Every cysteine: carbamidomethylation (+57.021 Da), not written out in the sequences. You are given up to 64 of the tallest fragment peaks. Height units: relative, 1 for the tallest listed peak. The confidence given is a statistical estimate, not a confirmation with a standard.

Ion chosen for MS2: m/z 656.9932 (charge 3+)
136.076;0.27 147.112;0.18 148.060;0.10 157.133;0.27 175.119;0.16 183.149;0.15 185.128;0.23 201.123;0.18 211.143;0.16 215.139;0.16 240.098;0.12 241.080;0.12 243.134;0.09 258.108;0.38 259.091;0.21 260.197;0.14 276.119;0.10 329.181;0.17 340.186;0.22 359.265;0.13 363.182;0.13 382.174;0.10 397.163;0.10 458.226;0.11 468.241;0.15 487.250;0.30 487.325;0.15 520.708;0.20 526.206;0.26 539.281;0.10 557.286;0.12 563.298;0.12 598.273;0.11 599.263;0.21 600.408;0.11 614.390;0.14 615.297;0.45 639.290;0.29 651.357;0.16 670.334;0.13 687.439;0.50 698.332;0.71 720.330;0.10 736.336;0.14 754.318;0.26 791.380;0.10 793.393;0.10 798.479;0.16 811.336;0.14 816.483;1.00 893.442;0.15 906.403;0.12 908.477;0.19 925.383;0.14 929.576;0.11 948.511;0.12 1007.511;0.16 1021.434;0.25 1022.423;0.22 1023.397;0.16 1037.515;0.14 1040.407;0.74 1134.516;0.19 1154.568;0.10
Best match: LAAEIMDAFNNQGGAYKR, probable, 90%
PTMs: none
Formula: C85H133N25O27S
Monoisotopic mass: 1967.9523 Da
Share of listed intensity explained: 10%
Bond coverage: 5 of 17
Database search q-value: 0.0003
Organism: Segatella baroniae
Precursor neutral mass: 1967.958 Da
Residues the ladder does not order: L1-A2, A3-I5, M6-A8, F9-Q12, G13-K17
Marked peaks: 136.08 immonium Y, 157.13 a2, 185.13 b2, 651.36 y6, 175.12 y1, 736.34 y13(2+), 1154.57 y10
Likely co-fragmented peptide: NTVGANYLLDDNNSIGMR [z=3] - 363.18 y3, 563.30 y5, 720.33 b7, 791.38 y7, 906.40 y8, 1021.43 y9, 1134.52 y10

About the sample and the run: Organism(s): Segatella baroniae B14. Conditions of this sample: strain: B14; material: cells; medium: M2-B. Peptides were produced with trypsin as the protease. How were the spectra acquired? On Q Exactive HF, using HCD.